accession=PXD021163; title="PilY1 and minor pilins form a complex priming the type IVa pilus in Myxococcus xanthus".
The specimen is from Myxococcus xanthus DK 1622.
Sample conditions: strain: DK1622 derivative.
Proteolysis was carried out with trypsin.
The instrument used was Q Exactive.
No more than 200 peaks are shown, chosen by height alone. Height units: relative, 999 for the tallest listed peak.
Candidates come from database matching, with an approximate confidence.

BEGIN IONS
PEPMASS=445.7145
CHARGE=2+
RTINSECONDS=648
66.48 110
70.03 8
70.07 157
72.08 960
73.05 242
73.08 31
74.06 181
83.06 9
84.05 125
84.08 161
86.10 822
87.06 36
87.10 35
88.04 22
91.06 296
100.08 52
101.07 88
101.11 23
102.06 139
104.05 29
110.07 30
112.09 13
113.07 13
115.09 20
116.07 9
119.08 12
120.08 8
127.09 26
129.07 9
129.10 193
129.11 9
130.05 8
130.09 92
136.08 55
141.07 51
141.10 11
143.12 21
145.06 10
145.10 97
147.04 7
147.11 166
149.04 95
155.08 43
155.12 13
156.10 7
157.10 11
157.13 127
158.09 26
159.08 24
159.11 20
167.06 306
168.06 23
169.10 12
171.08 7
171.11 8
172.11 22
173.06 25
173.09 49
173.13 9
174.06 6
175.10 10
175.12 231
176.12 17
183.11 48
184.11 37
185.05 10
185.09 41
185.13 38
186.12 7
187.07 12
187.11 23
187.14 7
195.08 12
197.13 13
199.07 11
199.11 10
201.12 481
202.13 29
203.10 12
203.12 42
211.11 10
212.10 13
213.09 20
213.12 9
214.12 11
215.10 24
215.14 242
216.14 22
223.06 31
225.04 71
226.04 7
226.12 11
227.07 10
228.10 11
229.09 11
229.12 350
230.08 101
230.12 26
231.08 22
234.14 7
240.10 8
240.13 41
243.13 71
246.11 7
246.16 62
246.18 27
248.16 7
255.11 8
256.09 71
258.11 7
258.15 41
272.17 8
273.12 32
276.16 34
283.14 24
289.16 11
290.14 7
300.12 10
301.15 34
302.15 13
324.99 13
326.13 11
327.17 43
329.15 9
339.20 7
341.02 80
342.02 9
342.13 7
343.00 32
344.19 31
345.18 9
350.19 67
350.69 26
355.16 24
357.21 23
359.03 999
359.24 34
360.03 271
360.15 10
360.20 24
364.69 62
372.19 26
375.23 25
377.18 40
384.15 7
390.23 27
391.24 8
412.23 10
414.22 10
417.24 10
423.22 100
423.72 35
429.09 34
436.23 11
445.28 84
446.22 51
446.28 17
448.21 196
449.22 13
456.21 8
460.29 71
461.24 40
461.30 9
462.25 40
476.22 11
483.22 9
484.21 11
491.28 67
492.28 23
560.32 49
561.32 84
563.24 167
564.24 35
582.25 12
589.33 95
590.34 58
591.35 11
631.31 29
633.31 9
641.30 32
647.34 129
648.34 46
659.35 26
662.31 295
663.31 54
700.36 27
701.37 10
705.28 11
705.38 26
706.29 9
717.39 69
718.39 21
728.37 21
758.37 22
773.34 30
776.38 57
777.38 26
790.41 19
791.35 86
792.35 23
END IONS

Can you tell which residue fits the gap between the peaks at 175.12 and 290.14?
Observed 115.02, residue mass 115.03, matched to aspartate (D).

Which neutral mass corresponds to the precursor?
First m/z − 1.00728, then × 2: 889.414 Da.

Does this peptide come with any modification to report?
No, none.

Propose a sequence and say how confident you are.
VEVDASDR, 99%

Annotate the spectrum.
175.12 = y1 +R; 290.14 = y2 +D; 377.18 = y3 +S; 448.21 = y4 +A; 563.24 = y5 +D; 662.31 = y6 +V; 791.35 = y7 +E; 229.12 = b2 +VE; 158.09 = y1-17; 273.12 = y2-17; 360.15 = y3-17; 773.34 = y7-18; 211.11 = b2-18; 201.12 = a2; 72.08 = imm V; 84.05 = imm E-18; 88.04 = imm D; 102.06 = imm E; 112.09 = imm R-17; 129.11 = imm R; 73.08 = imm V+i; 176.12 = y1+i; 202.13 = a2+i; 449.22 = y4+i; 564.24 = y5+i; 663.31 = y6+i; 792.35 = y7+i
Likely interfering peptide: ATQETLAR/2 at m/z 445.24, with 173.09 = b2; 246.16 = y2; 301.15 = b3; 359.24 = y3; 460.29 = y4; 589.33 = y5; 717.39 = y6